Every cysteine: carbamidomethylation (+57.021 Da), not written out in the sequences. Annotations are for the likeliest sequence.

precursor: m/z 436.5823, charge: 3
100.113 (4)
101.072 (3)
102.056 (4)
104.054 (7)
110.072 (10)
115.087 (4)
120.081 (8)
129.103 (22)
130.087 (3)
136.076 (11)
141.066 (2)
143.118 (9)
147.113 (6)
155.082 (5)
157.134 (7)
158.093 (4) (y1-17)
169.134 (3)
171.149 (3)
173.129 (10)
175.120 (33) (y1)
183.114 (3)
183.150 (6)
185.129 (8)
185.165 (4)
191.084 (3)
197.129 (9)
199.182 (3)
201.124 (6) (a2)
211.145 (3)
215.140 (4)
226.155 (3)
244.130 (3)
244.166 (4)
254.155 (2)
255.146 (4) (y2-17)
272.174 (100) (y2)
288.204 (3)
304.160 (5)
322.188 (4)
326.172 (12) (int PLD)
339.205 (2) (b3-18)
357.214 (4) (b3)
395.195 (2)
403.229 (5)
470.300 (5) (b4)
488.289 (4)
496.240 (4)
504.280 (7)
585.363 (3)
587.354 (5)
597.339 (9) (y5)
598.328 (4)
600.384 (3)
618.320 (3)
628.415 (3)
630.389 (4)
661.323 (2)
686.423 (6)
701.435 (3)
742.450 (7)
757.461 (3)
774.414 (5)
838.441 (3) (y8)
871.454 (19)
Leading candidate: LDKLPGSPLDPR (90%)
Modifications: none
Elemental formula: C58H98N16O18
Monoisotopic mass: 1306.7245 Da
Precursor error: +0.4 ppm
Intensity explained: 40%
Neutral mass: 1306.725 Da
Order not fixed by the main ion series: L1-K3, P5-S7, P8-D10

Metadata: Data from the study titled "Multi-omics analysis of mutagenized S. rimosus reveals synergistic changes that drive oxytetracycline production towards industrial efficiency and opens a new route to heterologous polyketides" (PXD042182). This one is from Streptomyces rimosus subsp. rimosus. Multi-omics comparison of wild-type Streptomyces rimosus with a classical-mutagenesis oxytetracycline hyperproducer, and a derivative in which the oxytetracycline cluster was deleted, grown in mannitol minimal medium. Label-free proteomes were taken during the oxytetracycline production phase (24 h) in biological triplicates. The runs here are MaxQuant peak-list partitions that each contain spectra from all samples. Sample details: material: cells. The protein sample was treated with trypsin for digestion. The measurements were made on Q Exactive HF. Note that fragments of known charge are reported as if singly charged.